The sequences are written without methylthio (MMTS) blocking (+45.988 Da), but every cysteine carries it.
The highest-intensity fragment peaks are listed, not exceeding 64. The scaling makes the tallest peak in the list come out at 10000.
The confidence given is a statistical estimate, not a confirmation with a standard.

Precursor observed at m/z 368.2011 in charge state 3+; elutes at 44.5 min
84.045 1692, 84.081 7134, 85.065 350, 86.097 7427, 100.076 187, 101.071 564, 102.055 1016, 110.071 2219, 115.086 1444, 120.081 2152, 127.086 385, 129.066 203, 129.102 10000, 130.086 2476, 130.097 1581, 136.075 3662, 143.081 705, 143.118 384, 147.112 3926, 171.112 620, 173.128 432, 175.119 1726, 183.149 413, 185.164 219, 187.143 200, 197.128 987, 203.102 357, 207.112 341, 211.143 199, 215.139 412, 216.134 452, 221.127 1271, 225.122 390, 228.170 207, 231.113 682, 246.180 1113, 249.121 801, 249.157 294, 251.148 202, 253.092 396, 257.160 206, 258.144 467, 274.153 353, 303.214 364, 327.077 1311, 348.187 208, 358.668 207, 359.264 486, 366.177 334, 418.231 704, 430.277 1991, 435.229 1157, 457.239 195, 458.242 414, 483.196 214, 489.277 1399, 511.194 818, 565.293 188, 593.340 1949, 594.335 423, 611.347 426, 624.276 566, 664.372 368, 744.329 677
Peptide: SKEFDHIVK - 99%
Modifications: none
Calculated mass: 1101.5819 Da
Precursor error: -0.4 ppm
Share of listed intensity explained: 60%
Cleavages seen: 5 of 8
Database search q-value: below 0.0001
Taxon: Saccharomyces cerevisiae
Order not shown by the fragments: S1-K2, E3-F4, D5-H6
Interpreted peaks:
84.045: imm E-H2O
84.081: imm K-NH3
86.097: imm L/I
102.055: imm E
110.071: imm H
120.081: imm F
129.102: y1-H2O
130.086: y1-NH3
147.112: y1
216.134: b2
228.170: y2-H2O
246.180: y2
359.264: y3
366.177: internal-DHI
435.229: y7-H2O^2
593.340: y5-H2O
611.347: y5
744.329: b6

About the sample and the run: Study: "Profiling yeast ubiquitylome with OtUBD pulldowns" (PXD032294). The sample comes from Saccharomyces cerevisiae. Sample details: material: whole cell lysate, affinity pulldown eluate; medium: YPD; time: mid-exponential phase. The protease here was trypsin. Run on Q Exactive.